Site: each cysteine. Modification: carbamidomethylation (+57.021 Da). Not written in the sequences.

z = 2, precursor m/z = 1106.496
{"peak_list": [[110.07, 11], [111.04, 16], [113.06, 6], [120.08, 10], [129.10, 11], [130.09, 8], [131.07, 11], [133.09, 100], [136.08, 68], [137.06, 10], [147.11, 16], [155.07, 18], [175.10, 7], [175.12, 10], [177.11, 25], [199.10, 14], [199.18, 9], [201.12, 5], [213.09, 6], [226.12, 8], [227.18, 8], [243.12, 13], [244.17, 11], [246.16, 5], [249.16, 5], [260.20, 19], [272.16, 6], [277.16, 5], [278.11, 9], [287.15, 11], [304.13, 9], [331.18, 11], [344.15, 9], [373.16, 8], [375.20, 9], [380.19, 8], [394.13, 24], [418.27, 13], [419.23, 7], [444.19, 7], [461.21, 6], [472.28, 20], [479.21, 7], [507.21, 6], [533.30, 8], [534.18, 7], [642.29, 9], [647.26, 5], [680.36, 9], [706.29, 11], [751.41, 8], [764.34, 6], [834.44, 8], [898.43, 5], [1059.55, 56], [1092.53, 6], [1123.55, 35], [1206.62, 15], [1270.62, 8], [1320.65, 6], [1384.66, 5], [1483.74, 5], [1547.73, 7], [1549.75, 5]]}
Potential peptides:
1. GTYN(+0.98)DIYNFPQM(+15.99)AFDSALK | 95%
Mods: deamidation on N4 and oxidation on M12
Molecular formula: C100H142N22O33S
Calculated monoisotopic mass: 2210.9830 Da
Share of listed intensity explained: 49%
Bonds covered: 11 of 18
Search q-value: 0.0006
Order not fixed by the main ion series: G1-I6, P10-Q11, S16-A17
Matched peaks:
  147.11 y1
  260.20 y2
  418.27 y4
  533.30 y5
  680.36 y6
  751.41 y7
  898.43 y8
  1123.55 y10
  1270.62 y11
  1384.66 y12
  1547.73 y13
  129.10 y1-H2O
  130.09 y1-NH3
  834.44 y8-CH4SO
  1059.55 y10-CH4SO
  1206.62 y11-CH4SO
  1320.65 y12-CH4SO
  304.13 b3-H2O
  534.18 b5-H2O
  647.26 b6-H2O
  272.16 internal SAL
  344.15 internal N(+0.98)DI
  373.16 internal PQM(+15.99)
  394.13 internal YN(+0.98)D
  444.19 internal PQM(+15.99)A
  507.21 internal YN(+0.98)DI
  706.29 internal PQM(+15.99)AFD
  120.08 immonium F
  136.08 immonium Y

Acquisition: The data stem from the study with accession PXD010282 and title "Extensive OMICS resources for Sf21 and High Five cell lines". The study covers Spodoptera frugiperda and Trichoplusia ni. Proteolytic enzyme: trypsin. These are deconvoluted peaks, so an ion of higher charge, the precursor included, can appear at its 1+ m/z.